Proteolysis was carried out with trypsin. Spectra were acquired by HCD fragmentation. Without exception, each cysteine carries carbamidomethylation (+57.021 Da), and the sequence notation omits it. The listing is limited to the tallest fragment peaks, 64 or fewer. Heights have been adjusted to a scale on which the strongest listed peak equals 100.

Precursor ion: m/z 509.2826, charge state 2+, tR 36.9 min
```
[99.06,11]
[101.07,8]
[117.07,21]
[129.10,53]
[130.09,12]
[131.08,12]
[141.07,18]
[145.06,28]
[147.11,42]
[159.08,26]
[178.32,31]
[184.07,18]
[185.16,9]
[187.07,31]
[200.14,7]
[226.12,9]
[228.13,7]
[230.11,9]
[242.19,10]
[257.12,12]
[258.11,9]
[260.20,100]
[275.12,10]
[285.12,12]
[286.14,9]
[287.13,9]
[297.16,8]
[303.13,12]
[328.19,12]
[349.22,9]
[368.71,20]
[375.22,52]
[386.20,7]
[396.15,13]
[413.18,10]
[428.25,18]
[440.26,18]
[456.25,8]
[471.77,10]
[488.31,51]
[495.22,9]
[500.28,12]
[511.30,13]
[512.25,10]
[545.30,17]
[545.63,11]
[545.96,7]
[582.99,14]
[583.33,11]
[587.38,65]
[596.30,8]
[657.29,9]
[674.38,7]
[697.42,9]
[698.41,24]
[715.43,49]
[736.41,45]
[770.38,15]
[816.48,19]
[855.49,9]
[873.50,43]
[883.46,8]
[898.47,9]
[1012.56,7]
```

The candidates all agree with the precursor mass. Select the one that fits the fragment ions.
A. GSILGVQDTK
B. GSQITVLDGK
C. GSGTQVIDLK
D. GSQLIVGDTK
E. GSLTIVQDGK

Answer: C (GSGTQVIDLK). Matching b and y ions: 4 for A, 4 for B, 10 for C, 4 for D and 3 for E.

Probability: 99%
Matched peaks: 260.20 = y2 | 587.38 = y5 | 129.10 = y1-H2O | 375.22 = y3 | 488.31 = y4 | 715.43 = y6 | 873.50 = y8 | 147.11 = y1 | 145.06 = b2 | 159.08 = internal GT | 698.41 = y6-NH3 | 117.07 = a2 | 816.48 = y7 | 428.25 = y8-H2O^2 | 184.07 = b3-H2O | 141.07 = internal GT-H2O | 328.19 = internal VID | 130.09 = y1-NH3 | 303.13 = b4 | 285.12 = b4-H2O | 500.28 = parent-H2O^2 | 131.08 = internal GT-CO | 413.18 = b5-H2O | 512.25 = b6-H2O | 242.19 = y2-H2O | 471.77 = y9-H2O^2 | 230.11 = internal TQ | 349.22 = y6-H2O^2 | 855.49 = y8-H2O | 287.13 = internal GTQ | 697.42 = y6-H2O | 101.07 = Imm-Q | 200.14 = internal QV-CO | 386.20 = internal GTQV | 228.13 = internal QV
Another precursor seems to contribute: GEVIGGRQEELKPQAPAPR [z=4] - 187.07 = b2 | 286.14 = b3 | 440.26 = y4 | 456.25 = b5 | 511.30 = y5 | 736.41 = y7